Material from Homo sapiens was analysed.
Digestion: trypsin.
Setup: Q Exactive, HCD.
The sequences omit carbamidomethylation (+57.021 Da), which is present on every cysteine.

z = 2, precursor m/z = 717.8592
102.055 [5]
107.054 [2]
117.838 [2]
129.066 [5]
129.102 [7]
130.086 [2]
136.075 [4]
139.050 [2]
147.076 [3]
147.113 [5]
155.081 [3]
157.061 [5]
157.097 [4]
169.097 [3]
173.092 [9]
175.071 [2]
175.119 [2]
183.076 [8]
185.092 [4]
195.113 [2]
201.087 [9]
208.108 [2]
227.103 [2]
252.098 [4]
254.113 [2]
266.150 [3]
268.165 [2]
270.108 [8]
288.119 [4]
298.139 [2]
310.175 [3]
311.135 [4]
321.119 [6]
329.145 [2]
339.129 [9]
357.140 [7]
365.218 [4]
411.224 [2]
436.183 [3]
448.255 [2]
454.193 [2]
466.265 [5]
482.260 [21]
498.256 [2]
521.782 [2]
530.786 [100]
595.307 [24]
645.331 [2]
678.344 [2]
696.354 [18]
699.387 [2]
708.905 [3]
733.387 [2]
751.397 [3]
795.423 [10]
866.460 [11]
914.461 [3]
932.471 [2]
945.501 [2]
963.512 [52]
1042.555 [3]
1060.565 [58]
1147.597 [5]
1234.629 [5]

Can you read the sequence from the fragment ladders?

Neutral precursor mass: 1433.704 Da, from m/z 717.8592 at charge 2+.

y ions read from the C-terminal end; the starting point is water plus a proton (19.018):
y1 147.113: +128.095 = K
y2 310.175: +163.062 = Y
y3 411.224: +101.049 = T
y4 498.256: +87.032 = S
y5 595.307: +97.051 = P
y6 696.354: +101.047 = T
y7 795.423: +99.069 = V
y8 866.460: +71.037 = A
y9 963.512: +97.052 = P
y10 1060.565: +97.053 = P
y11 1147.597: +87.032 = S
y12 1234.629: +87.032 = S
From the end of the y ladder to the whole peptide (MH+): 200.08 = a gap (could be A + E, in either order)

b ladder from the N-terminus, baseline proton = 1.007:
b2 201.087: +200.080 = a gap (could be A + E, in either order)
b3 288.119: +87.032 = S

Sequence with mass gaps: [200.080 Da]SSPPAVTPSTYK.

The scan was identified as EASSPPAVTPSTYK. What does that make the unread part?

200.080 = EA (calculated 200.080)
Peptide mass: 1433.704 Da (calculated).

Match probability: 0.99
Annotated peaks: y1+ 147.113, y2+ 310.175, y3+ 411.224, y4+ 498.256, y5+ 595.307, y6+ 696.354, y7+ 795.423, y8+ 866.460, y9+ 963.512, y9++ 482.260, y10+ 1060.565, y10++ 530.786, y11+ 1147.597, y12+ 1234.629, b2+ 201.087, b3+ 288.119, y1-H2O+ 129.102, y1-NH3+ 130.086, y6-H2O+ 678.344, y9-H2O+ 945.501, y10-H2O+ 1042.555, y10-H2O++ 521.782, b2-H2O+ 183.076, b3-H2O+ 270.108, b4-H2O+ 357.140, b5-H2O+ 454.193, a1+ 102.055, a2+ 173.092, internal SS-CO 147.076, internal SS-H2O 157.061, internal SP-CO 157.097, internal PA 169.097, internal SS 175.071, internal SP 185.092, internal PP 195.113, internal PPA 266.150, internal PAV 268.165, internal PPAV 365.218, internal PPAVT 466.265, imm Y 136.075